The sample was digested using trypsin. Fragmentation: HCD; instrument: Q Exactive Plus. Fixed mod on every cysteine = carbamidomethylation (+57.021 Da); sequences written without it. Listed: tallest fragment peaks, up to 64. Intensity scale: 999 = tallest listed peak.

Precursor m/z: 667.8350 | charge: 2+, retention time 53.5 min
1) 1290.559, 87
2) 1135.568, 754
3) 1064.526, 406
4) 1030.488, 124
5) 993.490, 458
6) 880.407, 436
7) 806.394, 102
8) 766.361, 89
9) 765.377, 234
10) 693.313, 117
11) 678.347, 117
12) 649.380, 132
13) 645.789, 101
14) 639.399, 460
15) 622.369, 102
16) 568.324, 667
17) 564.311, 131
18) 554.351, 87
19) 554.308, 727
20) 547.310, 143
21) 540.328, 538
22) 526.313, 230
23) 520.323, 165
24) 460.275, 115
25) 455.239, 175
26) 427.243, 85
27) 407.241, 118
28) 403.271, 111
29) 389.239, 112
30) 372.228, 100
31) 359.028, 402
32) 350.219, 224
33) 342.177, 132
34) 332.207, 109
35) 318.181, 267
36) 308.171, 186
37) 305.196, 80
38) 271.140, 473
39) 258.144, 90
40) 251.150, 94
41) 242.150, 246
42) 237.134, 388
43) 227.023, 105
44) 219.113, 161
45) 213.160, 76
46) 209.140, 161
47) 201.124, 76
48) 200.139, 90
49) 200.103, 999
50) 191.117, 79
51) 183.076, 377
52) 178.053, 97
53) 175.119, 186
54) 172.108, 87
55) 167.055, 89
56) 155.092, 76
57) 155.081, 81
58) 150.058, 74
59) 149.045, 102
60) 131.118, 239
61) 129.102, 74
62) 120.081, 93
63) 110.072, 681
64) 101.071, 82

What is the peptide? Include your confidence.
AQAALDSMSALEK (confidence 99%)

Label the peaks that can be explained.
{"y3": 389.239, "y4": 460.275, "y5": 547.310, "y6": 678.347, "y7": 765.377, "y8": 880.407, "y9": 993.490, "y10": 1064.526, "y11": 1135.568, "b2": 200.103, "b3": 271.140, "b4": 342.177, "y1-H2O": 129.102, "y2-H2O": 258.144, "b2-NH3": 183.076, "a2": 172.108, "immonium Q": 101.071}

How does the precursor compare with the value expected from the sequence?
m/z calculated: 667.8347. Resulting error: +0.5 ppm.

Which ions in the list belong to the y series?
y3, y4, y5, y6, y7, y8, y9, y10 and y11.

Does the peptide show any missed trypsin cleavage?
No, none.

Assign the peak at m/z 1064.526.
That's y10 at m/z 1064.526, in other words the last 10 residues (ALDSMSALEK), charge 1+.